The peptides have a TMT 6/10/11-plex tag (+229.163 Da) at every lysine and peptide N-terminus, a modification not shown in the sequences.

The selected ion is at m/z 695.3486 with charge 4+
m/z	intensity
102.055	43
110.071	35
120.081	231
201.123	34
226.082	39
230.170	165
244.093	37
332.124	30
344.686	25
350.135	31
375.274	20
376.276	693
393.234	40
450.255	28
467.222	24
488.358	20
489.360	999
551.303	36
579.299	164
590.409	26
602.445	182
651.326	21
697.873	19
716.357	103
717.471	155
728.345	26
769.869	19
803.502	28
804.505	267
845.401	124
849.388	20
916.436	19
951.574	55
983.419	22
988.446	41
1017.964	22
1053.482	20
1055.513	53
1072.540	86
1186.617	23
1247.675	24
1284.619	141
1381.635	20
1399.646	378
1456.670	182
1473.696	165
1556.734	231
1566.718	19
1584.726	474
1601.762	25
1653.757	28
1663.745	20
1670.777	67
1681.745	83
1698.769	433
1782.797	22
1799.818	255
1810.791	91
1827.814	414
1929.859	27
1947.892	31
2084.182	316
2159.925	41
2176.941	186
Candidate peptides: {"YGEHEARPDDGQNEFSDIIK": "almost certain"}
Modified residues: only the fixed ones
Elemental formula: C115[13C]8H186N30[15N]2O41
Error: -0.3 ppm
Matched intensity: 86%
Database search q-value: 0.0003
Measured neutral mass: 2777.365 Da
Order taken from the database: P8-D9
Marked peaks: y1+ 376.276; y2+ 489.360; y3+ 602.445; y4+ 717.471; y5+ 804.505; y6+ 951.574; b1+ 393.234; b2+ 450.255; b3+ 579.299; b4+ 716.357; b5+ 845.401; b6+ 916.436; b7+ 1072.540; b9+ 1284.619; b10+ 1399.646; b10+++ 467.222; b11+ 1456.670; b12+ 1584.726; b13+ 1698.769; b14+ 1827.814; b17+ 2176.941; b7-NH3+ 1055.513; b10-H2O+ 1381.635; b12-H2O+ 1566.718; b13-NH3+ 1681.745; b14-NH3+ 1810.791; b17-NH3+ 2159.925; a3+ 551.303; a12+ 1556.734; a13+ 1670.777; a14+ 1799.818; internal NE-H2O 226.082; internal NE 244.093; internal FSD-H2O 332.124; internal FSD 350.135; E immonium 102.055; H immonium 110.071; F immonium 120.081; cleaved tag 230.170

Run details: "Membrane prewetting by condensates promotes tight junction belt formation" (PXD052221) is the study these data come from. The sample analysed here came from Canis lupus familiaris. Conditions of this sample: strain: MDCK-II. Digested with trypsin. The spectra were recorded on Orbitrap Fusion Lumos.